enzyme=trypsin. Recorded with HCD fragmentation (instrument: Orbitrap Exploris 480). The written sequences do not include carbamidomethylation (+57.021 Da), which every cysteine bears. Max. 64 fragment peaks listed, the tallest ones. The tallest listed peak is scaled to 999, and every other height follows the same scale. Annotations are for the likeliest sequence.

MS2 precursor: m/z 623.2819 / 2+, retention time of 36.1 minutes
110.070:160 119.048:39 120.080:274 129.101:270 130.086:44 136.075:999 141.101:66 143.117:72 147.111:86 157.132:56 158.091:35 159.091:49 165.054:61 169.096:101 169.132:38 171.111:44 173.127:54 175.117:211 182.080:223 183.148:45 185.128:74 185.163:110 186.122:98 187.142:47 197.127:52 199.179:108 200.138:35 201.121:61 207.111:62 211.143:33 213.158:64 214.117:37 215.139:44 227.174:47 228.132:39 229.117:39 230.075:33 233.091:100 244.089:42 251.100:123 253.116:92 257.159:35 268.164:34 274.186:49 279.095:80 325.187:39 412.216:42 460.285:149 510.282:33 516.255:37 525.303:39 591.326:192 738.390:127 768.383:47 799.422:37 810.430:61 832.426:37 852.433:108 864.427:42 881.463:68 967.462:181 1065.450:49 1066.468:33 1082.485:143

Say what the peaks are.
175.12 y1, 274.19 y2, 460.29 y4, 591.33 y5, 738.39 y6, 852.43 y7, 967.46 y8, 1082.49 y9, 279.10 b2, 158.09 y1-17, 257.16 y2-17, 1065.45 y9-17, 251.10 a2, 230.08 int DN, 120.08 imm F, 136.08 imm Y

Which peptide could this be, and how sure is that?
YDDNFMSVVR
Estimated confidence: confident, 99%

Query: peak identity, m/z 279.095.
m/z 279.095 is labelled b2, which refers to the first 2 residues (YD), charge 1+.

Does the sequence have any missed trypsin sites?
None present.

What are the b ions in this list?
b2.

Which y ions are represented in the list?
y1, y2, y4, y5, y6, y7, y8 and y9.